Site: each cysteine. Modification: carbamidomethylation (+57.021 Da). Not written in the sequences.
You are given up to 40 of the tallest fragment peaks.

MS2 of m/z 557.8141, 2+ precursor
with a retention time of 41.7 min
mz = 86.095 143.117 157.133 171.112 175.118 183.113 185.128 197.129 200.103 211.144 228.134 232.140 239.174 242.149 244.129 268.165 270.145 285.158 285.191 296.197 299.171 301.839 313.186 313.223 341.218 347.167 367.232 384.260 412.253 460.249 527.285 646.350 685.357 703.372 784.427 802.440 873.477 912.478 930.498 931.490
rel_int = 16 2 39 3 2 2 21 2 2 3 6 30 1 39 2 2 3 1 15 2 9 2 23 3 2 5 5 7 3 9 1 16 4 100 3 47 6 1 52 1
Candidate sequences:
1. ALGAVGSVIDGR (confidence 99%)
Mods: none; Elemental formula: C47H83N15O16; Calculated monoisotopic mass: 1113.6142 Da; Share of listed intensity explained: 92%; Backbone bonds with an ion: 9 of 11; Taxon: Sordaria macrospora; Precursor neutral mass: 1113.614 Da; Residues the ladder does not order: A1-L2, S7-V8
Fragment matches:
m/z 703.37: y7
m/z 930.50: y10
m/z 802.44: y8
m/z 157.13: a2
m/z 242.15: b3
m/z 232.14: y2
m/z 313.19: b4
m/z 185.13: b2
m/z 86.10: L/I immonium
m/z 646.35: y6
m/z 285.19: a4
m/z 460.25: y4
m/z 384.26: a5
m/z 873.48: y9
m/z 228.13: int. GAV
m/z 347.17: y3
m/z 685.36: y7-H2O
m/z 171.11: int. LG
m/z 412.25: b5
m/z 784.43: y8-H2O
m/z 341.22: int. LGAV
m/z 244.13: int. VGS
m/z 175.12: y1
m/z 143.12: int. LG-CO

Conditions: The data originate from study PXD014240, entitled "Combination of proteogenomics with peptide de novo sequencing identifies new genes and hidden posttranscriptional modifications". The sample originates from Sordaria macrospora. Protease for the digest: trypsin.